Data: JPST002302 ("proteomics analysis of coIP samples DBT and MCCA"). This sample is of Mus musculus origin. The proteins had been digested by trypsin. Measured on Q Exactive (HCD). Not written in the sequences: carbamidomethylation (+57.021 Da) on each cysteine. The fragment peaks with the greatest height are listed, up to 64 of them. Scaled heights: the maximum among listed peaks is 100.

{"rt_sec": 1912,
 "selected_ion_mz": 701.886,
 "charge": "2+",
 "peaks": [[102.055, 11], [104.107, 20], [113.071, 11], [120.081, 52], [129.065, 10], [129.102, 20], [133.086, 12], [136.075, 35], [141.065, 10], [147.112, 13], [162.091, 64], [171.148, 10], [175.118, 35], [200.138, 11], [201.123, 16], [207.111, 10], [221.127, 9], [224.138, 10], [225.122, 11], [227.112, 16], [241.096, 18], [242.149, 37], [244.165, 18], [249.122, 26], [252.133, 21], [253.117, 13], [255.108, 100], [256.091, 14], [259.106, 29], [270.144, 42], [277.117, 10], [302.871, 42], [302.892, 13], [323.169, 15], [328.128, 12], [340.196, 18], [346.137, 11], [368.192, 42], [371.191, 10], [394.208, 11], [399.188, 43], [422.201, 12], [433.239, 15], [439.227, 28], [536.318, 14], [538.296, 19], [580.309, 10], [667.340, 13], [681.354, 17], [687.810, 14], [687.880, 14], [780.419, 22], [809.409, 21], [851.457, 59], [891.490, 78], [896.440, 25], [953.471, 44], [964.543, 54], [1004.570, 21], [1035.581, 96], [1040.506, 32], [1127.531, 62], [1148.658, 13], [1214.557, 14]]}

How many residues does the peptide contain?
12 residues.

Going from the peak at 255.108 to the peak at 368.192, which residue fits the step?
For a gap of 113.084, the match is leucine or isoleucine (L/I), with residue mass 113.084.

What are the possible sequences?
[Delta:H(2)C(2)]-NNIALALEVTYR (confidence 90%)

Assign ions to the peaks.
b2 255.108
y9 1035.581
y7 851.457
b9 964.543
b3 368.192
immonium Y 136.075
y1 175.118
b4 439.227
y6 780.419
y4 538.296
a3 340.196
a2 227.112
y5 667.340
y10 1148.658
b4-17 422.201
immonium E 102.055
a1 113.071
b1 141.065

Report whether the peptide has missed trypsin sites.
None present.